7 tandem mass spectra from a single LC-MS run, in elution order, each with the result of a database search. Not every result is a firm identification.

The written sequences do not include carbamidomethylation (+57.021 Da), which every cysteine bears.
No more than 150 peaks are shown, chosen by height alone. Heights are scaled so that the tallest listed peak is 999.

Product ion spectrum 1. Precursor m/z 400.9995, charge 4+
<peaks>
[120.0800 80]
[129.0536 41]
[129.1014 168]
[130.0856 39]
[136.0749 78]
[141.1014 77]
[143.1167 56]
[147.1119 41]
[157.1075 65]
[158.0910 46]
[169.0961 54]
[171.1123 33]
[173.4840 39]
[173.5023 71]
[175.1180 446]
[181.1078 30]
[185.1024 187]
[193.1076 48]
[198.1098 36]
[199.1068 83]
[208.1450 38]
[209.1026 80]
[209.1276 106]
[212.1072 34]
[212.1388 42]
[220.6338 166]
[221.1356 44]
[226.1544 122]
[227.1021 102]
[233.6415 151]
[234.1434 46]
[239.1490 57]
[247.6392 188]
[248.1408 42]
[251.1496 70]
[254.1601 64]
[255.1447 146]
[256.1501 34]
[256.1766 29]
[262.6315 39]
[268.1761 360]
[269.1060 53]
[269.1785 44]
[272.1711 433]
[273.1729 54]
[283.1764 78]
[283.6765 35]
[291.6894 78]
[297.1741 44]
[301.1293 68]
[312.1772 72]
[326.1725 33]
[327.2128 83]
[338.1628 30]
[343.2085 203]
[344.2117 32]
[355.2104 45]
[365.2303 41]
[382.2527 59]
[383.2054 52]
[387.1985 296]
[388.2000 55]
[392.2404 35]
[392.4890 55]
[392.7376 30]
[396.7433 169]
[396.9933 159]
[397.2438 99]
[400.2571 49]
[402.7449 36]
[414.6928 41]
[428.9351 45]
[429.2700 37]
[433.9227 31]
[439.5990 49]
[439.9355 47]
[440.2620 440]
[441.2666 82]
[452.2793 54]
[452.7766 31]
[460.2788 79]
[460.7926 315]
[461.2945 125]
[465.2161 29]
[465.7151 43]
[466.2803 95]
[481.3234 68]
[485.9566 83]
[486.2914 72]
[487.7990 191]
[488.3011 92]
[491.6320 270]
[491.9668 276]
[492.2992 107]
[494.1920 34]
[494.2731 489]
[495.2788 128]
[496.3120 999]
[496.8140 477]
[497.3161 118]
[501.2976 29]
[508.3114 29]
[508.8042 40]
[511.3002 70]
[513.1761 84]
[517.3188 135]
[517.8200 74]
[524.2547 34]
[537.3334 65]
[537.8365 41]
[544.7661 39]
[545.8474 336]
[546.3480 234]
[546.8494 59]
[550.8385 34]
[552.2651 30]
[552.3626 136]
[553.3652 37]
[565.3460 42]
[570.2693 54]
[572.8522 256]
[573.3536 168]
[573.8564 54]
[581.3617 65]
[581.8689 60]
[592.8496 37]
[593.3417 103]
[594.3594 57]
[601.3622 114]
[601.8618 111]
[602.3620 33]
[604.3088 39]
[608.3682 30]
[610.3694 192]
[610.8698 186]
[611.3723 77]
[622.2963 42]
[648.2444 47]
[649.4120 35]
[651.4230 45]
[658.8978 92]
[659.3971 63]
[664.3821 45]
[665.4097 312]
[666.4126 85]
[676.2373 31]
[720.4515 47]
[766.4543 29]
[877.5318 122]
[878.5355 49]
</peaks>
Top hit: KRPEVAVRPKPAPR
Probability: 99%
Competing matches: none
Share of listed intensity explained: 72%; Protein match: HCLS1-binding protein 3 (Hs1bp3, Q3TC93); Residues whose order the peaks leave open: V7-R8
Annotated peaks: 175.1180 (y1); 272.1711 (y2); 343.2085 (y3); 440.2620 (y4); 220.6338 (y4^2); 665.4097 (y6); 460.7926 (y8^2); 496.3120 (y9^2); 545.8474 (y10^2); 658.8978 (y12^2); 439.5990 (y12^3); 491.6320 (y13^3); 382.2527 (b3); 511.3002 (b4); 610.3694 (b5); 517.3188 (b9^2); 581.3617 (b10^2); 157.1075 (y1-H2O); 158.0910 (y1-NH3); 254.1601 (y2-H2O); 255.1447 (y2-NH3); 402.7449 (y7-NH3^2); 452.2793 (y8-NH3^2); 487.7990 (y9-NH3^2); 537.3334 (y10-NH3^2); 601.3622 (y11-H2O^2); 268.1761 (b2-NH3); 365.2303 (b3-NH3); 494.2731 (b4-NH3); 247.6392 (b4-NH3^2); 593.3417 (b5-NH3); 297.1741 (b5-NH3^2); 664.3821 (b6-NH3); 460.2788 (b8-NH3^2); 508.3114 (b9-H2O^2); 508.8042 (b9-NH3^2); 572.8522 (b10-NH3^2); 396.7433 (prec-NH3^4); 141.1014 (internal PA-CO); 143.1167 (internal VA-CO); 169.0961 (internal PA); 171.1123 (internal VA); 199.1068 (internal PE-CO); 226.1544 (internal PK); 227.1021 (internal PE); 256.1766 (internal VR); 326.1725 (internal PEV); 327.2128 (internal AVR); 383.2054 (internal RPE); 481.3234 (internal VRPK); 221.1356 (y4^2 13C); 248.1408 (b4-NH3^2 13C); 256.1501 (y2-NH3 13C); 269.1785 (b2-NH3 13C); 273.1729 (y2 13C); 344.2117 (y3 13C); 396.9933 (prec-NH3^4 13C); 397.2438 (prec-NH3^4 13C2); 439.9355 (y12^3 13C); 441.2666 (y4 13C); 452.7766 (y8-NH3^2 13C); 461.2945 (y8^2 13C); 488.3011 (y9-NH3^2 13C); 491.9668 (y13^3 13C); 492.2992 (y13^3 13C2); 495.2788 (b4-NH3 13C); 496.8140 (y9^2 13C); 497.3161 (y9^2 13C2); 517.8200 (b9^2 13C); 537.8365 (y10-NH3^2 13C); 546.3480 (y10^2 13C); 546.8494 (y10^2 13C2); 573.3536 (b10-NH3^2 13C); 573.8564 (b10-NH3^2 13C2); 581.8689 (b10^2 13C); 601.8618 (y11-H2O^2 13C); 602.3620 (y11-H2O^2 13C2); 611.3723 (b5 13C); 659.3971 (y12^2 13C); 666.4126 (y6 13C)
Likely interfering peptide: HMEDYHPDR/3 at m/z 400.50, with 269.1060 (b2); 387.1985 (y3); 513.1761 (b4); 524.2547 (y4); 676.2373 (b5)

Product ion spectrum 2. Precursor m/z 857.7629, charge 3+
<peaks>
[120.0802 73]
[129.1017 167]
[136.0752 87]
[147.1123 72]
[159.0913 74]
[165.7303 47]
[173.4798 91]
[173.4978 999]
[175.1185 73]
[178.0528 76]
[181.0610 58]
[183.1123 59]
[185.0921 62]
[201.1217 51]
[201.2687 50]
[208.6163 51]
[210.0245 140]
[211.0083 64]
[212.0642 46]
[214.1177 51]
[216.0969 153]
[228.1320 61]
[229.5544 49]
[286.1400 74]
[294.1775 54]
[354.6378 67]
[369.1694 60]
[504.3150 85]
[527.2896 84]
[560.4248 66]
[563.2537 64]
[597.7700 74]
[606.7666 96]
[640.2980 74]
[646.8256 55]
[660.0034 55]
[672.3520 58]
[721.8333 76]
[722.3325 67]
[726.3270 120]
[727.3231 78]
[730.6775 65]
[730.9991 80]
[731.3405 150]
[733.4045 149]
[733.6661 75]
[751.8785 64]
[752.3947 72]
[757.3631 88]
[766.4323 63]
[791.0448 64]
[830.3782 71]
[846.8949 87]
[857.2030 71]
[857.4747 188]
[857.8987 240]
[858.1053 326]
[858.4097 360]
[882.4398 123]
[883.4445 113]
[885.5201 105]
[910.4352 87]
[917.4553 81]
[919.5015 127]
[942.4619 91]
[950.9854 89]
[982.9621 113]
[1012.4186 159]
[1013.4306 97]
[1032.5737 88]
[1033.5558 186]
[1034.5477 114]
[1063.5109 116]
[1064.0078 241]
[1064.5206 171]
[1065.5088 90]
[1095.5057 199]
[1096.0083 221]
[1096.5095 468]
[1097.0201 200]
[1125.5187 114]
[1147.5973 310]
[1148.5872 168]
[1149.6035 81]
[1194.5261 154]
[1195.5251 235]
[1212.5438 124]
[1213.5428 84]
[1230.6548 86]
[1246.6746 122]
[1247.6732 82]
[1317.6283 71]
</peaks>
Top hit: SQYAHYFDLSLVNNSVDETLKK
Probability: 90%
Competing matches: none
Share of listed intensity explained: 25%; Protein match: 55 kDa erythrocyte membrane protein (Mpp1, P70290); Residues whose order the peaks leave open: S1-Q2, Y3-D8, S15-V16, D17-K21
Annotated peaks: 147.1123 (y1); 733.4045 (y6); 919.5015 (y8); 1033.5558 (y9); 1147.5973 (y10); 1246.6746 (y11); 216.0969 (b2); 1012.4186 (b8); 1125.5187 (b9); 563.2537 (b9^2); 1212.5438 (b10); 606.7666 (b10^2); 129.1017 (y1-H2O); 1194.5261 (b10-H2O); 1195.5251 (b10-NH3); 597.7700 (b10-H2O^2); 120.0802 (imm F); 136.0752 (imm Y); 1013.4306 (b8 13C); 1213.5428 (b10 13C); 1247.6732 (y11 13C)

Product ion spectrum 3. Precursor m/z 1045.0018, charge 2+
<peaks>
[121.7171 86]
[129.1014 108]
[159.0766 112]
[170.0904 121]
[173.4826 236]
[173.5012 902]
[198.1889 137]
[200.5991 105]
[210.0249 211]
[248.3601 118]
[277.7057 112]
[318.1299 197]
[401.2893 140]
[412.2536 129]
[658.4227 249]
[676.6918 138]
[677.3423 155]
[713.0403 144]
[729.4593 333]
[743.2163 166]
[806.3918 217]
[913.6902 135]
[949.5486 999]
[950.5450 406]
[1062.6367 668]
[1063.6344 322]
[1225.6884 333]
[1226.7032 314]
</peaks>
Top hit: VDSDM[Oxidation]NDAYLGYASAVILR
Probability: 90%
Competing matches: none
Share of listed intensity explained: 49%; Residues whose order the peaks leave open: V1-A8, G11-Y12, S14-V16, I17-R19
Annotated peaks: 401.2893 (y3); 658.4227 (y6); 729.4593 (y7); 949.5486 (y9); 1062.6367 (y10); 1225.6884 (y11); 159.0766 (internal AS); 950.5450 (y9 13C); 1063.6344 (y10 13C)

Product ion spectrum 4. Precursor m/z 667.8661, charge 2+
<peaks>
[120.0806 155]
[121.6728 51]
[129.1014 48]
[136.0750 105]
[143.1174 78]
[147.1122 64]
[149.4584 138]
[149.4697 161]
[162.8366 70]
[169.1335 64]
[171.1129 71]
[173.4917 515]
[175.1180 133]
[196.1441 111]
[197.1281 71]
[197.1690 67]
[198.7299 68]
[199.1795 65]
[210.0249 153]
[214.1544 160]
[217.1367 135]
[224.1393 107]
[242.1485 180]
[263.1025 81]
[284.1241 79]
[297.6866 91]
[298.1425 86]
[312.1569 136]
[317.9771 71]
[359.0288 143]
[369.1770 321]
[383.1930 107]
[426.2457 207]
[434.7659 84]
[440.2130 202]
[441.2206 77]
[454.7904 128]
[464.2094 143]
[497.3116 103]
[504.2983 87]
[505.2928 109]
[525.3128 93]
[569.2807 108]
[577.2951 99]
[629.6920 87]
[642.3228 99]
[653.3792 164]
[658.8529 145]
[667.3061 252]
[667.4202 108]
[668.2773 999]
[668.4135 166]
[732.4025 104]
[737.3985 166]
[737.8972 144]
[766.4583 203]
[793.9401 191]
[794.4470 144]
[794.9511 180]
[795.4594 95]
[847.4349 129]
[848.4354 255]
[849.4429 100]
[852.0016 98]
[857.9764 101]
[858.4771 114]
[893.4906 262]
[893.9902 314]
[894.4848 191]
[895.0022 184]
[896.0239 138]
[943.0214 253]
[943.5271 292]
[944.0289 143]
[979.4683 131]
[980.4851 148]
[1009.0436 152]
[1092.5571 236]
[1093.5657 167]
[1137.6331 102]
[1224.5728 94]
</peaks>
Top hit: [Gln->pyro-Glu]-QVTAWIQVPGPR
Probability: 90%
Competing matches: none
Share of listed intensity explained: 11%; Protein match: Equilibrative nucleoside transporter 3 (Slc29a3, Q99P65); Residues whose order the peaks leave open: Q1-T3, P9-P11
Annotated peaks: 175.1180 (y1); 426.2457 (y4); 525.3128 (y5); 653.3792 (y6); 766.4583 (y7); 312.1569 (b3); 383.1930 (b4); 569.2807 (b5); 658.8529 (prec-H2O^2)

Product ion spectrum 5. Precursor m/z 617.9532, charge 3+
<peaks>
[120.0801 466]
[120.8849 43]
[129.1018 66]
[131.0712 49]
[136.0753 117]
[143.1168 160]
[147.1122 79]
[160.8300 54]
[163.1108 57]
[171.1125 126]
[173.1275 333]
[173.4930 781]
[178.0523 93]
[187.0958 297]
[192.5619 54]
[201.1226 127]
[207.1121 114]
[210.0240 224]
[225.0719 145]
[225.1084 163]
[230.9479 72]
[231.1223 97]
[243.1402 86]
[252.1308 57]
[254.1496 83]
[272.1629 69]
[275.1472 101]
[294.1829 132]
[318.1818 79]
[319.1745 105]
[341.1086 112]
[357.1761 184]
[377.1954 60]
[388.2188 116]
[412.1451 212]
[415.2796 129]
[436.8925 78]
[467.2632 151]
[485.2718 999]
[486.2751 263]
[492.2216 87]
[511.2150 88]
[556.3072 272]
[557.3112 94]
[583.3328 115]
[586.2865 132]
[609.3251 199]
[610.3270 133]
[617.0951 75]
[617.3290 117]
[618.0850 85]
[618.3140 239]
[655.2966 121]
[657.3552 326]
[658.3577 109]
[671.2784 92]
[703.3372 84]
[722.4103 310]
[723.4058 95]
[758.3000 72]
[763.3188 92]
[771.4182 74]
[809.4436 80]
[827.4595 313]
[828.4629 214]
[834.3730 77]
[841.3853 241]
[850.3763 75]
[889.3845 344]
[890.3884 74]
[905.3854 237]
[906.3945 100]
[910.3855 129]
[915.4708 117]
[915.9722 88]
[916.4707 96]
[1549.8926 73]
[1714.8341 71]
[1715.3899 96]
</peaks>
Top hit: TVGMLSNM[Oxidation]ISFYDMAR
Probability: 80%
Competing matches: TVGM[Oxidation]LSNMISFYDMAR - 10%
Protein match: V-type proton ATPase catalytic subunit A (Atp6v1a, P50516)
Annotated peaks, assuming the first: 377.1954 (y3); 492.2216 (y4); 889.3845 (y7); 201.1226 (b2); 703.3372 (b7); 850.3763 (b8); 173.1275 (a2); 120.0801 (imm F); 136.0753 (imm Y); 890.3884 (y7 13C)

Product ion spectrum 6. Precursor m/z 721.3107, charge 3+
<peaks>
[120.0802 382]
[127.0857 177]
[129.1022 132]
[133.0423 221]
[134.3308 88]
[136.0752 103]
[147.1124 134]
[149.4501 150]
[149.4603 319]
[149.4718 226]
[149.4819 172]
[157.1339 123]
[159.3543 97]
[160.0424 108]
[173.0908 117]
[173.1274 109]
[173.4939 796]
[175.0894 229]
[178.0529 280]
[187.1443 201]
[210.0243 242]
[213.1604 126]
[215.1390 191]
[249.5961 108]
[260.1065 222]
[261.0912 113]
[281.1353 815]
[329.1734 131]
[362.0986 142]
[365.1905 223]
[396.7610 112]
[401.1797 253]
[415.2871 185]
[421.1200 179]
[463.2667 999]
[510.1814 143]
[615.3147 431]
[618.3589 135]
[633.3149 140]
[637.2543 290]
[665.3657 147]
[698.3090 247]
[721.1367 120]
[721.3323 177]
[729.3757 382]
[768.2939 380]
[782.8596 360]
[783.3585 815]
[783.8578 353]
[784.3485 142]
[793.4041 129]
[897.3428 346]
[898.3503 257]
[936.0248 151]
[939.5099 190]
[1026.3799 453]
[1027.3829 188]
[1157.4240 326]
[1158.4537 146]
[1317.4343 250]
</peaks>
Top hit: EAAFLTIVCMEEMDDMEK
Probability: 90%
Competing matches: none
Share of listed intensity explained: 30%; Protein match: Gamma-interferon-inducible lysosomal thiol reductase (Ifi30, Q9ESY9); Residues whose order the peaks leave open: E1-T6, I7-V8, D14-E17
Annotated peaks: 147.1124 (y1); 637.2543 (y5); 768.2939 (y6); 897.3428 (y7); 1026.3799 (y8); 1157.4240 (y9); 1317.4343 (y10); 633.3149 (b6); 129.1022 (y1-H2O); 401.1797 (b4-H2O); 615.3147 (b6-H2O); 173.0908 (a2); 421.1200 (internal CME); 120.0802 (imm F); 133.0423 (imm C(cam)); 898.3503 (y7 13C); 1027.3829 (y8 13C)

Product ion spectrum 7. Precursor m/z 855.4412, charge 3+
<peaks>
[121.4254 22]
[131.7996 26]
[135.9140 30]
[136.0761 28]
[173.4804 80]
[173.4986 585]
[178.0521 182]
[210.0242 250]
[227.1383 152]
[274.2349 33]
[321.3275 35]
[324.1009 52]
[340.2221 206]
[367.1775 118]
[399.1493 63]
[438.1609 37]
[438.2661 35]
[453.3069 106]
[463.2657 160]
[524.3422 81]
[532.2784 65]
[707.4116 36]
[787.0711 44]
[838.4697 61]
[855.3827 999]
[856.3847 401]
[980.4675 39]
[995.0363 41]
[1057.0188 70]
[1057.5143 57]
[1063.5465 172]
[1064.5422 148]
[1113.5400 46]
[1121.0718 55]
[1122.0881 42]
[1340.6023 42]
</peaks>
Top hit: [Acetyl]-ALLLAACGGLDSGFIPSVQDFDKK
Probability: 60%
Competing matches: something else - 40%
Annotated peaks: 1063.5465 (y9); 532.2784 (y9^2); 227.1383 (b2); 340.2221 (b3); 453.3069 (b4); 524.3422 (b5); 1064.5422 (y9 13C)

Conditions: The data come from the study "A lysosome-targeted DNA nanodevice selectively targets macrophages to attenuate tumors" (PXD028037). organism=Mus musculus. The digestion used trypsin. MS instrument: Orbitrap Fusion Lumos | fragmentation: HCD.